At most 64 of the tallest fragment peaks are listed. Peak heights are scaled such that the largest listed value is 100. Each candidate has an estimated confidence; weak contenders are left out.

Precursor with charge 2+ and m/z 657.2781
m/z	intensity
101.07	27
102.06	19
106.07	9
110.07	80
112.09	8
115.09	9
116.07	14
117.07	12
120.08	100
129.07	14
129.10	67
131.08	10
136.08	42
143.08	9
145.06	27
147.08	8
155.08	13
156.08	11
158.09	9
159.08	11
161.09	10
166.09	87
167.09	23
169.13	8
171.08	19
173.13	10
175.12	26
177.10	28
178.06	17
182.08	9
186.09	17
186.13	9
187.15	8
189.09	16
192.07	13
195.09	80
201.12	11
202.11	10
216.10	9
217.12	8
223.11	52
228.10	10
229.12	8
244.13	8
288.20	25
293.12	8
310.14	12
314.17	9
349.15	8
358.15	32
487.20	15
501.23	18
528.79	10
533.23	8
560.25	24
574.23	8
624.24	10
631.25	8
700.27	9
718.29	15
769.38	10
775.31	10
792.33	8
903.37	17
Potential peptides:
1. GHYESGSGQTSGF [99%]
Mods: none
Chemical formula: C55H76N16O22
Calculated mass: 1312.5320 Da
Error: +7.3 ppm
Bonds covered: 11 of 12
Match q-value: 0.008
Precursor neutral mass: 1312.542 Da
Order not shown by the fragments: G1-H2
Peak labels:
ion	m/z
Imm-Q	101.07
Imm-E	102.06
Imm-H	110.07
internal SG-CO	117.07
Imm-F	120.08
Imm-Y	136.08
internal SG	145.06
internal GQ-CO	158.09
internal TS-CO	161.09
y1	166.09
a2	167.09
internal TS-H2O	171.08
internal GQ	186.09
internal TS	189.09
b2	195.09
y2	223.11
internal YE	293.12
y3	310.14
b3	358.15
b4	487.20
b5	574.23
b6	631.25
b7-H2O	700.27
b7	718.29
b8	775.31
b9	903.37

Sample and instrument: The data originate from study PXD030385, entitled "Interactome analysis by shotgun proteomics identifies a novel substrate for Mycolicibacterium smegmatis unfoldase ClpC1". Sample species: Mycolicibacterium smegmatis MC2 155. Conditions of this sample: strain: MC2155; treatment: anti-FLAG co-immunoprecipitation. Protease for the digest: trypsin. MS instrument: Q Exactive.